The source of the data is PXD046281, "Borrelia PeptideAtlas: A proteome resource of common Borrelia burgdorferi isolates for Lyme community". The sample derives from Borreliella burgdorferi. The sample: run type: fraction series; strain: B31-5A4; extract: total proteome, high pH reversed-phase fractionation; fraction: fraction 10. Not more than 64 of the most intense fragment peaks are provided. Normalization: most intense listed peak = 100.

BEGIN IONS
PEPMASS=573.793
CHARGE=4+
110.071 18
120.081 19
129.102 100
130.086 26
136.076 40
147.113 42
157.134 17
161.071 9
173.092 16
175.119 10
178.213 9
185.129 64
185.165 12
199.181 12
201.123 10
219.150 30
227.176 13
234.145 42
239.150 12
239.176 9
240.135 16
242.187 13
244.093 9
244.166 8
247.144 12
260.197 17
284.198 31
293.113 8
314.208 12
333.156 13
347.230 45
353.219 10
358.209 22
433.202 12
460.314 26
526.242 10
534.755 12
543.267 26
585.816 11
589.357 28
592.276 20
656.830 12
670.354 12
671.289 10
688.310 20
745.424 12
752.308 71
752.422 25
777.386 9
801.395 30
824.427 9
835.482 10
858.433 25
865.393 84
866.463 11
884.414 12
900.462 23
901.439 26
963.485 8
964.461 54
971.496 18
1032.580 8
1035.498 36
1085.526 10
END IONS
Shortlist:
1. KLNKENEN(+0.98)NINNNYEIISK	very weak, 30%
2. KLNKEN(+0.98)ENNINNNYEIISK	very weak, 25%
3. KLN(+0.98)KENENNINNNYEIISK	very weak, 25%
4. KLNKENENN(+0.98)INNNYEIISK	very weak, 15%
The fragments leave the site open.
Peaks accounted for under the best match: 129.10: y1-H2O; 964.46: b16-H2O^2; 347.23: y3; 234.15: y2; 147.11: y1; 136.08: imm Y; 589.36: y5; 130.09: y1-NH3; 460.31: y4; 543.27: b9^2; 752.42: y6; 242.19: b2; 534.76: b9-NH3^2; 656.83: b11^2; 314.21: int IIS; 866.46: y7; 1085.53: b9; 963.49: y8-NH3